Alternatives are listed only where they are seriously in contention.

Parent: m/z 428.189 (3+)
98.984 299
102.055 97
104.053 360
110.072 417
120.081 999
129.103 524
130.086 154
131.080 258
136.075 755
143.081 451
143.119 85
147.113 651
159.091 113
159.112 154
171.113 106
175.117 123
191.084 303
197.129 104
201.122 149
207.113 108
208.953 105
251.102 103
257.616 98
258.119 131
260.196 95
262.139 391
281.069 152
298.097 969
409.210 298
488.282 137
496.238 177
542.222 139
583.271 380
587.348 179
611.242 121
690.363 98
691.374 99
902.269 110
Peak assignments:
ion	m/z
y1	147.113
y2	262.139
y3	409.210
y4	496.238
y5	583.271
b2	298.097
b4	542.222
y1-18	129.103
y1-17	130.086
b5-18	611.242
int. IS	201.122
M immonium	104.053
H immonium	110.072
F immonium	120.081
Top candidate: C(+57.02)HMISASSFDK
P(correct): 0.99
Other candidates: none in contention
Modifications: carbamidomethylation on C1
Molecular formula: C53H83N15O18S2
Monoisotopic mass: 1281.5482 Da
Share of listed intensity explained: 57%
Bond coverage: 7 of 10
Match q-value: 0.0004
From protein: Delta carbonic anhydrase (deltaCA, W8VUA7)

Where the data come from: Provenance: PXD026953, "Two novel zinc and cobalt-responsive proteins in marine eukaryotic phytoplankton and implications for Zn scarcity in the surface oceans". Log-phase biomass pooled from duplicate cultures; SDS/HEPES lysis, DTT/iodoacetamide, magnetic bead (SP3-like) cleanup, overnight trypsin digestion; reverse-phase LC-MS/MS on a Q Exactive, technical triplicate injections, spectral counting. Sample details: organism: Thalassiosira pseudonana; strain: CCMP1335; material: whole cells; treatment: zinc added (no cobalt); time: log phase; medium: EDTA-buffered trace metal seawater medium. The protease here was trypsin. Instrument used: Q Exactive.